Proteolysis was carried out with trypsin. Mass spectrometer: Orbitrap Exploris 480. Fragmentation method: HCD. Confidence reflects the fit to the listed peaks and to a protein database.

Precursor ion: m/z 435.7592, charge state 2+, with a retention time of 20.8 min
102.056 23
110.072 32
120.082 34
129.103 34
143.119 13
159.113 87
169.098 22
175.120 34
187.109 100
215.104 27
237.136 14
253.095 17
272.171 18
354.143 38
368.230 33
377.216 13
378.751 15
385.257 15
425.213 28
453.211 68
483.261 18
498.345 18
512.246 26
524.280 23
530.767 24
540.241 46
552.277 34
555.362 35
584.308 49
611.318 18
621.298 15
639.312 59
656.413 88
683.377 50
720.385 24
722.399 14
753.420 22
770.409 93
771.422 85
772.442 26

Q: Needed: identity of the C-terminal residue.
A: Arginine, symbol R.

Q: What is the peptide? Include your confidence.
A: VDTGLLPR
Confidence in the match: 0.99

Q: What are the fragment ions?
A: a2 = 187.109 | y6 = 656.413 | y5 = 555.362 | y1 = 175.120 | y3-17 = 368.230 | b2 = 215.104 | y7-18 = 753.420 | y4 = 498.345 | y2 = 272.171 | y3 = 385.257 | y7-18(2+) = 377.216

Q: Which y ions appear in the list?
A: y1, y2, y3, y4, y5 and y6.